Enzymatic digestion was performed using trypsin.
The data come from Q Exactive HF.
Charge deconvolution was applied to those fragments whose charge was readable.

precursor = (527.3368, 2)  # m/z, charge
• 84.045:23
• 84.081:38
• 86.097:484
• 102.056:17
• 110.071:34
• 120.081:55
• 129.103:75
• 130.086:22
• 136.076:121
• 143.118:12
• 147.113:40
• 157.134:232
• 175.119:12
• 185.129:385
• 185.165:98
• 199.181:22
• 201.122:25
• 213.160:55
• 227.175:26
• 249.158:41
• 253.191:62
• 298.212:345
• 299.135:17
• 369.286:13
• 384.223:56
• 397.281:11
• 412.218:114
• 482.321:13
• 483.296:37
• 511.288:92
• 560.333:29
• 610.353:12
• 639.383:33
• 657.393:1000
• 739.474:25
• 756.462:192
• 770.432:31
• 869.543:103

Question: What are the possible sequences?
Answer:
  ALIVPGSGLVK (99%)

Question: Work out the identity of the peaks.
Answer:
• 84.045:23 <n/a>
• 84.081:38 <imm K-NH3>
• 86.097:484 <imm L/I>
• 102.056:17 <n/a>
• 110.071:34 <n/a>
• 120.081:55 <n/a>
• 129.103:75 <y1-H2O>
• 130.086:22 <y1-NH3>
• 136.076:121 <n/a>
• 143.118:12 <n/a>
• 147.113:40 <y1>
• 157.134:232 <a2>
• 175.119:12 <n/a>
• 185.129:385 <b2>
• 185.165:98 <internal IV-CO>
• 199.181:22 <internal LI-CO>
• 201.122:25 <n/a>
• 213.160:55 <internal IV>
• 227.175:26 <internal LI>
• 249.158:41 <n/a>
• 253.191:62 <n/a>
• 298.212:345 <b3>
• 299.135:17 <internal PGSG>
• 369.286:13 <a4>
• 384.223:56 <n/a>
• 397.281:11 <b4>
• 412.218:114 <internal PGSGL>
• 482.321:13 <n/a>
• 483.296:37 <n/a>
• 511.288:92 <internal PGSGLV>
• 560.333:29 <n/a>
• 610.353:12 <n/a>
• 639.383:33 <y7-H2O>
• 657.393:1000 <y7>
• 739.474:25 <n/a>
• 756.462:192 <y8>
• 770.432:31 <n/a>
• 869.543:103 <y9>

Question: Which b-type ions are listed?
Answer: b2, b3 and b4.

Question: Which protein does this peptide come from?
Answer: 3-isopropylmalate dehydratase (SMACR_01760, A0A8S8ZY95), residues 388 to 398.

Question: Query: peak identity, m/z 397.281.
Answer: The peak at m/z 397.281 comes from b4, that is, the first 4 residues (ALIV), charge 1+.

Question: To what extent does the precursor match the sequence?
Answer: The calculated m/z equals 527.3370; accordingly, the error equals -0.3 ppm.